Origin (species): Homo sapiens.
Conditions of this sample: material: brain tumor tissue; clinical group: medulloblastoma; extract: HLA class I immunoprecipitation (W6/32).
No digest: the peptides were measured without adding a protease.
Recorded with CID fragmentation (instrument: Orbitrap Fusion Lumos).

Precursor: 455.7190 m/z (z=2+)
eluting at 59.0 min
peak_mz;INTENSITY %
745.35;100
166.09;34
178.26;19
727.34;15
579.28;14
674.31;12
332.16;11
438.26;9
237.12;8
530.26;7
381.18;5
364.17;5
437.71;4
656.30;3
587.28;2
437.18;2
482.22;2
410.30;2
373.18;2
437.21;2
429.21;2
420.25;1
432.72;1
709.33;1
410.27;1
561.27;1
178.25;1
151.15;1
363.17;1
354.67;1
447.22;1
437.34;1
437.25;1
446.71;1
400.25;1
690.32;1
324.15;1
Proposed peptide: SPFPTGSAF [firm]
PTMs: none | Elemental formula: C43H59N9O13 | Explained intensity: 79% | Bonds covered: 6 of 8 | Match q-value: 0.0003 | From protein: Integrin alpha-IIb (ITGA2B, P08514) | Organism: Homo sapiens | Observed mass: 909.423 Da | Stretches of unproven order: S1-F3
Matched peaks:
b8	745.35
y1	166.09
b8-H2O	727.34
y6	579.28
b7	674.31
b3	332.16
y2	237.12
b5	530.26
y4	381.18
b7-H2O	656.30
b6	587.28
y5	482.22
b4	429.21
y6-H2O	561.27
y4-H2O	363.17
p-H2O++ 13C	447.22
p-H2O++	446.71
y3	324.15